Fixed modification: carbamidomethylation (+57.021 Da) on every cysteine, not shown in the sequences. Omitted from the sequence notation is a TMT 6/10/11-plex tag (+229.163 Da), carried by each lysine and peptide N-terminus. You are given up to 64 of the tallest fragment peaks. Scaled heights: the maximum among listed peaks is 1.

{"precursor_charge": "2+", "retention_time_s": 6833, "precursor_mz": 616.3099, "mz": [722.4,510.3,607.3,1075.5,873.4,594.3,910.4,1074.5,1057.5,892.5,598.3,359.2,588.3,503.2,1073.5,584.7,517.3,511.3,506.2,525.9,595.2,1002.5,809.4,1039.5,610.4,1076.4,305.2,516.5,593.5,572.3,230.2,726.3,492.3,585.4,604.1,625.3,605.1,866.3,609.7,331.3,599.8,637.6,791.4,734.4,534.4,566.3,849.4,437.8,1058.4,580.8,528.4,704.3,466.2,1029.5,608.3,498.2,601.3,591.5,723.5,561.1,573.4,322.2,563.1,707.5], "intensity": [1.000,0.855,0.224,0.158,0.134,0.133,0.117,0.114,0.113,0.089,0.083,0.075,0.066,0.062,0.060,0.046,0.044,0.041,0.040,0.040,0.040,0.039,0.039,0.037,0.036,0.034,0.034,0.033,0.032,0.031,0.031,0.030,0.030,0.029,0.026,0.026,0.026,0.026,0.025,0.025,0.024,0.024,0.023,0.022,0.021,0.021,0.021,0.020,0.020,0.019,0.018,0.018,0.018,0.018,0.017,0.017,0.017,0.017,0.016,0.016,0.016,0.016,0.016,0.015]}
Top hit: EFTDSTFR, secure
Modified residues: only the fixed ones; Calculated monoisotopic mass: 1230.6084 Da; Precursor error: -2.5 ppm; Explained intensity: 60%; Cleavages seen: 7 of 7; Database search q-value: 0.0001; Neutral mass: 1230.605 Da
Matched peaks:
722.4: b4
510.3: y4
873.4: y7
910.4: b6
1057.5: b7
892.5: b6-H2O
359.2: b1
511.3: y4 M+1
506.2: b2
809.4: b5
1039.5: b7-H2O
305.2: y2-NH3
726.3: y6
492.3: y4-H2O
625.3: y5
331.3: a1
791.4: b5-H2O
1058.4: b7 M+1
723.5: b4 M+1

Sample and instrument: Derived from Rattus norvegicus. Sample conditions: strain: Han Wistar (RjHan:WI); time: 12 weeks on diet; diet: CDAA and CSAA animals mixed in one TMT plex. The protease used was trypsin. Note that the data were acquired on Orbitrap Fusion Lumos with CID fragmentation. The fragment scans are low resolution (about ±0.5 m/z).